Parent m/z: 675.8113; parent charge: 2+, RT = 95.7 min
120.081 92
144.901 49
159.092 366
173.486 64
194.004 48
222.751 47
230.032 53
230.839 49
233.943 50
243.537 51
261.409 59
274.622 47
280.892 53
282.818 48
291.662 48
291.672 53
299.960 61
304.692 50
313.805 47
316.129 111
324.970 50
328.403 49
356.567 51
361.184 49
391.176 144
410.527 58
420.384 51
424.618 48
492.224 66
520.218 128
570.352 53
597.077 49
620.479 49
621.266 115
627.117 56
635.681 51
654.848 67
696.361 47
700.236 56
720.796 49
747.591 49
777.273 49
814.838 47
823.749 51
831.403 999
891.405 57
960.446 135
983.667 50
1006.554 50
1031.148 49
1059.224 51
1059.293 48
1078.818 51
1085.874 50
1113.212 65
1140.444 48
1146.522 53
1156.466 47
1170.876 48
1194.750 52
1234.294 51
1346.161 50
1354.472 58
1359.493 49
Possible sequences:
1. FGWEPIMEEGR (confidence 0.99)
Modified residues: none | Formula: C61H87N15O18S | Theoretical neutral mass: 1349.6074 Da | Precursor error: +0.5 ppm | Explained intensity: 45% | Bonds covered: 5 of 10 | Protein: Glutamate--cysteine ligase (CHLRE_02g077100v5, A8IA77) | Organism: Chlamydomonas reinhardtii | Residues the ladder does not order: F1-G2, P5-I6, M7-E8, E9-R11
Assignments:
120.081 92 F immonium
144.901 49 n/a
159.092 366 W immonium
173.486 64 n/a
194.004 48 n/a
222.751 47 n/a
230.032 53 n/a
230.839 49 n/a
233.943 50 n/a
243.537 51 n/a
261.409 59 n/a
274.622 47 n/a
280.892 53 n/a
282.818 48 n/a
291.662 48 n/a
291.672 53 n/a
299.960 61 n/a
304.692 50 n/a
313.805 47 n/a
316.129 111 int WE
324.970 50 n/a
328.403 49 n/a
356.567 51 n/a
361.184 49 y3
391.176 144 b3
410.527 58 n/a
420.384 51 n/a
424.618 48 n/a
492.224 66 a4
520.218 128 b4
570.352 53 n/a
597.077 49 n/a
620.479 49 n/a
621.266 115 y5
627.117 56 n/a
635.681 51 n/a
654.848 67 n/a
696.361 47 n/a
700.236 56 n/a
720.796 49 n/a
747.591 49 n/a
777.273 49 n/a
814.838 47 n/a
823.749 51 n/a
831.403 999 y7
891.405 57 n/a
960.446 135 y8
983.667 50 n/a
1006.554 50 n/a
1031.148 49 n/a
1059.224 51 n/a
1059.293 48 n/a
1078.818 51 n/a
1085.874 50 n/a
1113.212 65 n/a
1140.444 48 n/a
1146.522 53 y9
1156.466 47 n/a
1170.876 48 n/a
1194.750 52 n/a
1234.294 51 n/a
1346.161 50 n/a
1354.472 58 n/a
1359.493 49 n/a

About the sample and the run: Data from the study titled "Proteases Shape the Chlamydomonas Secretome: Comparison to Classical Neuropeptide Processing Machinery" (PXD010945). The sample was sourced from Chlamydomonas reinhardtii. Recorded for this sample: material: soluble secretome of mating gametes; extract: SDS-PAGE gel slice, tryptic digest. Protease for the digest: trypsin. Measured on Orbitrap Fusion.